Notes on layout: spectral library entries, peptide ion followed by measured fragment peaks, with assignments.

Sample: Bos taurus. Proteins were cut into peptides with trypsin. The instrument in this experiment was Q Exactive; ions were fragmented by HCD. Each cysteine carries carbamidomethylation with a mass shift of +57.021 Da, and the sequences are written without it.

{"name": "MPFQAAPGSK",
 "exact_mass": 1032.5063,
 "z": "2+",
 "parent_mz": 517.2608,
 "mzs": [451.741,388.220,805.421,530.296,658.353,902.476,217.134,402.225,726.829,373.188,641.327,376.169,459.258,175.119,331.234,201.106,601.275,245.129,147.113,582.212,216.398,215.140,258.145,580.310,240.134,417.247,484.888,197.129,213.033,300.191,678.305,304.163,371.230,465.721,443.228,749.339,515.263,444.223,229.101,915.384,698.319,370.212,260.197,276.135,343.238,565.756,1016.435,446.873,488.285,403.214,181.097,234.146,589.316,218.153,291.167,217.083,640.342,204.135,499.321,577.254,171.113,143.118,646.296,432.255],
 "intensities": [999,920,651,504,473,411,385,352,329,248,235,233,231,225,208,200,196,194,190,189,173,171,166,162,157,150,149,144,138,117,115,112,110,107,106,98,95,95,91,88,88,87,85,85,84,83,82,81,80,78,78,78,76,74,68,68,67,66,65,65,61,61,59,59],
 "label": ["y(9)++","y(4)","y(8)","y(6)","y(7)","y(9)","int. PF-CO","","","int. PFQ","y(7)-NH3","b(3)","y(5)","","","a(2)","","int. PF","y(1)","","","","","","int. AAP","","","","","","","","","","y(9)-NH3++","","int. PFQAA","int. PFQA","b(2)","","","y(4)-H2O","","int. FQ","","","","","","y(8)++","","y(2)","","","y(3)","","y(7)-H2O","","","","","","",""]}
ID confidence: 0.99

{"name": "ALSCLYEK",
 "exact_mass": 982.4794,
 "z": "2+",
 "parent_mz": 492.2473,
 "mzs": [799.365,157.133,244.165,488.284,215.961,147.113,175.118,168.077,688.399,817.441,359.242,213.033,642.393,483.755,185.129,215.987,199.180,361.152,439.222,297.118,785.429,140.082,601.366,697.317,757.422,699.457,626.278,248.070,712.329,801.356,552.304,709.344,276.156,333.192,874.459,248.159,617.337,309.173,173.128,354.171,288.202,185.166,367.124,159.112,258.143,226.155,810.389,227.176,460.285,480.223,435.252,481.214,384.150,782.499,304.004,342.206,249.159,157.120,270.143,303.966,645.347,155.080,484.250,397.685],
 "intensities": [999,865,735,471,424,389,382,377,360,338,283,271,266,248,246,215,212,208,208,191,190,187,172,171,157,153,140,136,135,134,134,133,131,123,123,121,119,109,100,100,98,97,96,94,94,93,91,87,87,87,86,86,85,85,82,81,78,76,76,72,72,71,68,66],
 "label": ["y(6)","a(2)","a(3)","","","y(1)","","","","","","","","","b(2)","","","int. LSC","y(3)","","","","","","","","","","y(5)","","y(4)","","y(2)","","","","","","","","","","","","y(2)-H2O","","","","","","","","","","","","","","","","","","",""]}
ID confidence: 0.99